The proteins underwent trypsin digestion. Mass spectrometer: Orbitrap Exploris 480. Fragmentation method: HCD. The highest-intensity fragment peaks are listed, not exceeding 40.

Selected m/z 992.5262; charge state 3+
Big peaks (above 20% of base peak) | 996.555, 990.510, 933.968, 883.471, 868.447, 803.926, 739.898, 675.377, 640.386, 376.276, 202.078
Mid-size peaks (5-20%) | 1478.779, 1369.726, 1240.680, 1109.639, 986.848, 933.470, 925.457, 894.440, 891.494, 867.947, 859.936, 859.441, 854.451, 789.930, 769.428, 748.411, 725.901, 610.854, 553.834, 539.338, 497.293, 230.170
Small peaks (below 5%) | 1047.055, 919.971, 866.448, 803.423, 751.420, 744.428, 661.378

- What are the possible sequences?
  (tmt)-EK(tmt)YNLNEEQEMLLNETYK(tmt)
Estimated confidence: 98%

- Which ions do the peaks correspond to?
  376.276 is y1, 539.338 is y2, 640.386 is y3, 769.428 is y4, 883.471 is y5, 996.555 is y6, 1109.639 is y7, 1240.680 is y8, 1369.726 is y9, 497.293 is b4 2+, 553.834 is b5 2+, 610.854 is b6 2+, 675.377 is b7 2+, 1478.779 is b8, 739.898 is b8 2+, 803.926 is b9 2+, 868.447 is b10 2+, 933.968 is b11 2+, 990.510 is b12 2+, 1047.055 is b13 2+, 751.420 is y4-H2O, 866.448 is y5-NH3, 859.441 is b10-H2O 2+, 859.936 is b10-NH3 2+, 925.457 is b11-NH3 2+, 986.848 is precursor-NH3 3+, 230.170 is tag ion

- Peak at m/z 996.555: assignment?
  m/z 996.555 is labelled y6, which refers to the last 6 residues (LNETYK), charge 1+.

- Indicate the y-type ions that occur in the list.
  y1, y2, y3, y4, y5, y6, y7, y8 and y9.

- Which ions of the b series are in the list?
  b4, b5, b6, b7, b8, b9, b10, b11, b12 and b13.

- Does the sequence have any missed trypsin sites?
  1, after K2.